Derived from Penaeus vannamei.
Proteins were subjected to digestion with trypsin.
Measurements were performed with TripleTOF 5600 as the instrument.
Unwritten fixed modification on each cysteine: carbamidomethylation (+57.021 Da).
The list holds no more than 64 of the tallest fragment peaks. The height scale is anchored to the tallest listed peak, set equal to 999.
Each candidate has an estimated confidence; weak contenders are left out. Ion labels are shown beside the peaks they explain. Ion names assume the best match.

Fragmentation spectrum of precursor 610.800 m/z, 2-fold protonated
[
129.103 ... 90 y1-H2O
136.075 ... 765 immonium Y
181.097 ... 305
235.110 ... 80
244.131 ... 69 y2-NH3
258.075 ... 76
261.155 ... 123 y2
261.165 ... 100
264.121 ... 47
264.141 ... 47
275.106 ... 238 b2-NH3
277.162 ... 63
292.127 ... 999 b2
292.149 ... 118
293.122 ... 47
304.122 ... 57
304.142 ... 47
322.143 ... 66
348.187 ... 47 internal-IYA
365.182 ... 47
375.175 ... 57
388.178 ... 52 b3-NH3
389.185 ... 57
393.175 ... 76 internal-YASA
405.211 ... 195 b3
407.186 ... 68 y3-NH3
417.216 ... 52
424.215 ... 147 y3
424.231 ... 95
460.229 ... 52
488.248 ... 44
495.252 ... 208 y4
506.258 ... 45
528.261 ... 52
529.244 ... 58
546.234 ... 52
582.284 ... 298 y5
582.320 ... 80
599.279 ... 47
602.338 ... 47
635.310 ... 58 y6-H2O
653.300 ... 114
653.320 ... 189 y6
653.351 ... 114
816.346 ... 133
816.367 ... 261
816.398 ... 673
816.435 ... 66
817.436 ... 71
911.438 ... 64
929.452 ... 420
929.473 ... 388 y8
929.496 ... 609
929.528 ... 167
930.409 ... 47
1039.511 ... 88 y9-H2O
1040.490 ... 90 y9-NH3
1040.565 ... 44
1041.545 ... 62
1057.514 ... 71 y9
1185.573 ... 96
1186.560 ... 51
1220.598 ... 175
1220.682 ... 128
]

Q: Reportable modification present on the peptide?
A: The answer is no.

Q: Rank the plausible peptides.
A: YQIYASAYNK
How sure: firm, 99%

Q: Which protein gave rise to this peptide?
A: Down syndrome cell adhesion molecule (C7M84_022668, A0A423U600), residues 2062 to 2071; number of other genes with the same peptide: 2.

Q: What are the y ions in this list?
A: y2, y3, y4, y5, y6, y8 and y9.

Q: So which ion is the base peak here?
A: At m/z 292.127: b2, corresponding to the first 2 residues (YQ), charge 1+.

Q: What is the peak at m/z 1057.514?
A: The ion observed at m/z 1057.514 is y9. It represents the last 9 residues (QIYASAYNK), charge 1+.